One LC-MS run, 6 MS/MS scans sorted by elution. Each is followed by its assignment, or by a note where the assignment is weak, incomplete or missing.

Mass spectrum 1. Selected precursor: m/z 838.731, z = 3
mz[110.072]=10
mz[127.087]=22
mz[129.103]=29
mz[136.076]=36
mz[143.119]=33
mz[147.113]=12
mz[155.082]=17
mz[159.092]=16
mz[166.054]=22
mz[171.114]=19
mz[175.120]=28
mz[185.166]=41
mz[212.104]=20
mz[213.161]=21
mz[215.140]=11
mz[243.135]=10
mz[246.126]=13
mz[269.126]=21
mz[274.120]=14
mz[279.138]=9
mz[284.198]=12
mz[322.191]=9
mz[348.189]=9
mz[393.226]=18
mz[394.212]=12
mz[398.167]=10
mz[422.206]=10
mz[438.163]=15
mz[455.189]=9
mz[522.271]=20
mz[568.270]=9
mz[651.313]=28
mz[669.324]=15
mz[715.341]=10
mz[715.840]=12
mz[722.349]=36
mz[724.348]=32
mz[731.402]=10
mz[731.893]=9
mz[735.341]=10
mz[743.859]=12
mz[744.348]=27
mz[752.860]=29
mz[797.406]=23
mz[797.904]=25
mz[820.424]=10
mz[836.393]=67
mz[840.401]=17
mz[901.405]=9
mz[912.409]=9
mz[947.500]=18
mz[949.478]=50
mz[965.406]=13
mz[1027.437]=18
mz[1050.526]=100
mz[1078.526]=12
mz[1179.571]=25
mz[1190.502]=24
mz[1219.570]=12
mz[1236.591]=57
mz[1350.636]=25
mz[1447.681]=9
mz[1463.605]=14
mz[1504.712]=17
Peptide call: no reliable match

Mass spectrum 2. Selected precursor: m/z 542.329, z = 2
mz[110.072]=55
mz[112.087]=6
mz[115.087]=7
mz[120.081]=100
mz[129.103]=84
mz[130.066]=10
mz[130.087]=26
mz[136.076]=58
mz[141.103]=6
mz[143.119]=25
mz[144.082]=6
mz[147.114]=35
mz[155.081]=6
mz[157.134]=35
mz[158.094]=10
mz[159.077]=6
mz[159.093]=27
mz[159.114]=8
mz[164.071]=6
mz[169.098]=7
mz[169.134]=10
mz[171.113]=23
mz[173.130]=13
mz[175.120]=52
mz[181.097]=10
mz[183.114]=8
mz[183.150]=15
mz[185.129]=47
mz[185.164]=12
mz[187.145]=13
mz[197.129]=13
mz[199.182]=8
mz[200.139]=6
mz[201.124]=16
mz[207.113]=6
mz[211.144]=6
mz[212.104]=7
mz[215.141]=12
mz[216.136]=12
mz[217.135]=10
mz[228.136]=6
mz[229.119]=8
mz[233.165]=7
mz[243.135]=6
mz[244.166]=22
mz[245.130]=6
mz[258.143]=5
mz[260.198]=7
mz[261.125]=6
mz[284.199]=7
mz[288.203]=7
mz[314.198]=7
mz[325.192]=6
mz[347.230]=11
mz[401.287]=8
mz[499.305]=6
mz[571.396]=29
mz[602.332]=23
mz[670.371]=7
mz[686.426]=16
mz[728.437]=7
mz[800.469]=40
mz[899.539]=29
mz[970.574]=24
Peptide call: IAVNDGILLR
Estimated confidence: 98%
Modifications: none
Calculated monoisotopic mass: 1082.6448 Da
Peaks accounted for:
112.087 → immonium R-NH3
157.134 → a2+
158.094 → y1-NH3+
175.120 → y1+
185.129 → b2+
284.199 → b3+
288.203 → y2+
401.287 → y3+
571.396 → y5+
686.426 → y6+
800.469 → y7+
899.539 → y8+
970.574 → y9+

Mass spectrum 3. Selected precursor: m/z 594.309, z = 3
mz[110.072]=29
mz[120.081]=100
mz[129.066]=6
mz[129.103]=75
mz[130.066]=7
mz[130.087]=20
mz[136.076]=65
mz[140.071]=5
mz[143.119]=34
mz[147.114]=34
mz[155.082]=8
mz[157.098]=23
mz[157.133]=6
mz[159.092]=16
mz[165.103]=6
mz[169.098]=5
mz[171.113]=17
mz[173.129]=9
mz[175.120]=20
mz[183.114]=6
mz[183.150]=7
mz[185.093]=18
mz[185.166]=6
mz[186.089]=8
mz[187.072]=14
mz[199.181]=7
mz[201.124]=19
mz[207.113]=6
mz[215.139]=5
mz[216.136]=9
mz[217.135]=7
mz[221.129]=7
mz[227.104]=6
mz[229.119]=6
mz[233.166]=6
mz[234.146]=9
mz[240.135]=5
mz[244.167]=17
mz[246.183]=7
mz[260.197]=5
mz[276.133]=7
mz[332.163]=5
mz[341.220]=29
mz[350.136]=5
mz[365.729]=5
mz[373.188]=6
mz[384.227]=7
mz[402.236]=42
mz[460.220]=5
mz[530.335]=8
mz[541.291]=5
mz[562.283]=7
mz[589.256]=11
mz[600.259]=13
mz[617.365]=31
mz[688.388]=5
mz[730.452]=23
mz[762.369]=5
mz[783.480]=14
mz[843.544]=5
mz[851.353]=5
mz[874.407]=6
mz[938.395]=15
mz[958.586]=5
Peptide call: no confident match

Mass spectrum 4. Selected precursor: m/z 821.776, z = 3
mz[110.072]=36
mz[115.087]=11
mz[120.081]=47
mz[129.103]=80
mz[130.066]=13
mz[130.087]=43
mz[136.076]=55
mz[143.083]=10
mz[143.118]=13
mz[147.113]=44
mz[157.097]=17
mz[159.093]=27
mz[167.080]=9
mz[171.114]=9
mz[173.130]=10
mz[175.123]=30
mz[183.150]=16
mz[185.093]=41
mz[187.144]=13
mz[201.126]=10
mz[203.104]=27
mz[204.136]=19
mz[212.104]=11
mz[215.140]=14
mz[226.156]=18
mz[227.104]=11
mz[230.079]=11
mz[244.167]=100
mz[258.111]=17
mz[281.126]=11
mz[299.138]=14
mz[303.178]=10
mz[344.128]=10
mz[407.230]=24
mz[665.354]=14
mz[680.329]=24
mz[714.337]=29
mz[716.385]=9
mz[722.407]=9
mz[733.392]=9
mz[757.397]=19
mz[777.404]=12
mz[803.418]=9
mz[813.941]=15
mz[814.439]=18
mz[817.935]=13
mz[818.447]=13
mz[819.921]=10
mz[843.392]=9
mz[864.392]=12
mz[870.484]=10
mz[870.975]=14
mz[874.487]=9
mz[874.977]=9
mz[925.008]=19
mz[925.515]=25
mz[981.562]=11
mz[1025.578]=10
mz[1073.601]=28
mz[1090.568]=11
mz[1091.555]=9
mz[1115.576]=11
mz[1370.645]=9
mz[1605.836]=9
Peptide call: TTNPSITLLYRPGHYDILYPK picked at isotope +1
Estimated confidence: 90%
Modifications: none
Calculated monoisotopic mass: 2461.3005 Da
Peaks accounted for:
110.072 → immonium H
129.103 → y1-H2O+
130.087 → y1-NH3+
136.076 → immonium Y
147.113 → y1+
185.093 → b2-H2O+
203.104 → b2+
226.156 → y2-H2O+
244.167 → y2+
299.138 → b3-H2O+
407.230 → y3+
817.935 → y13++
874.487 → y14++
925.008 → y15++
925.515 → y15++ M+1
981.562 → y16++
1073.601 → y18++

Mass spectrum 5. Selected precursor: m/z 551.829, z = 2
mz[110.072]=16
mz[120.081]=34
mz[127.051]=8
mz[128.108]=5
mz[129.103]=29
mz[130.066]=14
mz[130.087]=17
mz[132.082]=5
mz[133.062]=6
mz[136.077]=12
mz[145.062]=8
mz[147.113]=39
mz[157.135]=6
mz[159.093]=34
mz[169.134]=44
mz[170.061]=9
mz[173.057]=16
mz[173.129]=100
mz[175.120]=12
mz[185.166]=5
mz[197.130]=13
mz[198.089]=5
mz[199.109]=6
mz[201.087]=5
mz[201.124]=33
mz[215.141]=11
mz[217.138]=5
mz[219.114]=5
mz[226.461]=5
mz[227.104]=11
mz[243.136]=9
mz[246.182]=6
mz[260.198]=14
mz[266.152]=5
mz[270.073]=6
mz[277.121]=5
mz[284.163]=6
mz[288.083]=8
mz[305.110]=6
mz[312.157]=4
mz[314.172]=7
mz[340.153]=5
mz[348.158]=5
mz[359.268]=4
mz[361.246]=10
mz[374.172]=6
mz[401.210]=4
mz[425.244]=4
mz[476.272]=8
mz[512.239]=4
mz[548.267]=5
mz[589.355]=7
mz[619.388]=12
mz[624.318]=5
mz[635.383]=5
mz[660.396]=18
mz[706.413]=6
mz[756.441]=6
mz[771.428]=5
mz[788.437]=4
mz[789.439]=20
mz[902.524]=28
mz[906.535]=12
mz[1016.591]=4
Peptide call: PVSIAFEVIK
Estimated confidence: 99%
Modifications: none
Calculated monoisotopic mass: 1101.6434 Da
Peaks accounted for:
120.081 → immonium F
129.103 → y1-H2O+
130.087 → y1-NH3+
147.113 → y1+
169.134 → a2+
197.130 → b2+
260.198 → y2+
266.152 → b3-H2O+
284.163 → b3+
348.158 → int. AFE
359.268 → y3+
635.383 → y5+
706.413 → y6+
906.535 → y8+

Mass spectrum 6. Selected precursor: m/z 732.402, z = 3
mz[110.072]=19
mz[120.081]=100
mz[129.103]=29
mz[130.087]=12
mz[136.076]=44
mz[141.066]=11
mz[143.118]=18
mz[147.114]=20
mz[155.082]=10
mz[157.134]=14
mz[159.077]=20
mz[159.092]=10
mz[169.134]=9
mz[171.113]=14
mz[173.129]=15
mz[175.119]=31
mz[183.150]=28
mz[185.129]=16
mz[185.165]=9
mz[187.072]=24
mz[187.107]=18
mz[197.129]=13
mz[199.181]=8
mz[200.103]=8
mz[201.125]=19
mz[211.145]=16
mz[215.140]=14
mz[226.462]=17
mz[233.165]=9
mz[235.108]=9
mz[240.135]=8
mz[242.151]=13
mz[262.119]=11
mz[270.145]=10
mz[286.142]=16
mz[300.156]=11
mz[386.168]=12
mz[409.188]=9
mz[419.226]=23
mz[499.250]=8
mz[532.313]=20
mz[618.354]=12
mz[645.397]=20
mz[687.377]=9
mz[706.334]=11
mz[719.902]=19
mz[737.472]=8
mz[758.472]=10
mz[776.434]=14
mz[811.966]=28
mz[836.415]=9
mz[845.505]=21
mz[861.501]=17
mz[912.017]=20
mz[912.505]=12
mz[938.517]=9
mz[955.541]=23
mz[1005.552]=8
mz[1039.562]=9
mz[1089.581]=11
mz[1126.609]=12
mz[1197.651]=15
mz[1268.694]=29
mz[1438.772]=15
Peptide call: unknown

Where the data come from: enzyme=trypsin. Fragmentation | HCD.